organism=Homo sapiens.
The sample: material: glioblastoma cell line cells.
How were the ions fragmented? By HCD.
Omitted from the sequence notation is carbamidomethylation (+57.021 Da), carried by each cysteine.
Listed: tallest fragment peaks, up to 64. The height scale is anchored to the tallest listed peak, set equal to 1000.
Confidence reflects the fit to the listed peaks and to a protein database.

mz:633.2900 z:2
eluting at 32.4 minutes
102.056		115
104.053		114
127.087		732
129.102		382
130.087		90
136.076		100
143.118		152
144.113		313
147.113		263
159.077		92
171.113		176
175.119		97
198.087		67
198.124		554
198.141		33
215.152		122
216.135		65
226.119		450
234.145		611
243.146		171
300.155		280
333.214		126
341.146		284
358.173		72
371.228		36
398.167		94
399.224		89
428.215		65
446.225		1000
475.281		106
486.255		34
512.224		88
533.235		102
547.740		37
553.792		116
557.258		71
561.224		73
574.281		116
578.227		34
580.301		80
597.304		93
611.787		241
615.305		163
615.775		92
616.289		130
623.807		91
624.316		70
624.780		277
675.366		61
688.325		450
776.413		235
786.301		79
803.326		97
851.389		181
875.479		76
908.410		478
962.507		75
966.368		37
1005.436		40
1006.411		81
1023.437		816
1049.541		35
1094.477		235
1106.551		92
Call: (+43.01)-KADGYNQPDSK
Est. probability: 95%
PTMs: carbamylation on the N-terminus | Formula: C52H80N16O21 | Calculated monoisotopic mass: 1264.5684 Da | Matched intensity: 60% | Neutral mass: 1264.565 Da
Ions assigned:
129.102	y1-H2O
130.087	y1-NH3
136.076	immonium Y
144.113	a1
147.113	y1
215.152	a2
216.135	y2-H2O
226.119	b2-NH3
234.145	y2
243.146	b2
341.146	b3-NH3
358.173	b3
398.167	b4-NH3
428.215	y4-H2O
446.225	y4
512.224	y9^2
547.740	y10^2
557.258	y5-NH3
561.224	b5-NH3
574.281	y5
624.780	prec-NH3^2
688.325	y6
803.326	b7-NH3
851.389	y7
908.410	y8
1005.436	y9-H2O
1006.411	y9-NH3
1023.437	y9
1094.477	y10